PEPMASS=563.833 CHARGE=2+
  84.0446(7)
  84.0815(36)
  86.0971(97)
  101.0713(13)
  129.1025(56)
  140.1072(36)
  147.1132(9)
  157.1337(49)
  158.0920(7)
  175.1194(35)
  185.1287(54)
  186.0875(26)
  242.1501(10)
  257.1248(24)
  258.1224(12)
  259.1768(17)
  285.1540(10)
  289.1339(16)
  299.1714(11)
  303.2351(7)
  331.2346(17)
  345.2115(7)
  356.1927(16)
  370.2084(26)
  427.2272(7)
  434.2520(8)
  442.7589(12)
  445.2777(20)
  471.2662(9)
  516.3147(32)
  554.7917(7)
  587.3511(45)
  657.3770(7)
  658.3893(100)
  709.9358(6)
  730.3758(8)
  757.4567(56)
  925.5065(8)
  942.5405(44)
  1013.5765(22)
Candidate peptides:
- IAGQVAAANK(prop)K (prob. 90%)
PTMs: propionylation on K10
Formula: C49H87N15O15
Calculated monoisotopic mass: 1125.6506 Da
Share of listed intensity explained: 80%
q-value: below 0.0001
Protein: Small ribosomal subunit protein eS19 (RPS19, P39019)
Order not shown by the fragments: none
Fragment ions:
84.0446 immonium Q-NH3
84.0815 immonium K-NH3
86.0971 immonium L/I
101.0713 immonium Q
129.1025 y1-H2O
147.1132 y1
157.1337 a2
158.0920 internal GQ-CO
185.1287 b2
186.0875 internal GQ
242.1501 b3
257.1248 internal AGQ
285.1540 internal GQV
299.1714 internal NK(prop)
331.2346 y2
356.1927 internal AGQV
370.2084 b4
445.2777 y3
516.3147 y4
587.3511 y5
658.3893 y6
757.4567 y7
925.5065 y9-NH3
942.5405 y9
1013.5765 y10

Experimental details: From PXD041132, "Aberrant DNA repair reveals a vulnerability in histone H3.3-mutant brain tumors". The sample was sourced from Homo sapiens. The study asks how pediatric glioma histone H3.3 mutations (K27M, G34R, G34V) affect histone modifications alongside aberrant DNA repair. U2OS cells expressing SNAP-tagged wild-type or mutant H3.3 were extracted, and histone bands were profiled for post-translational modifications by label-free LC-MS/MS, with solvent blanks included. Conditions of this sample: strain: U2OS; material: cells (histone gel bands from total extract). Digest: trypsin. Instrument: Q Exactive HF (fragmentation by HCD).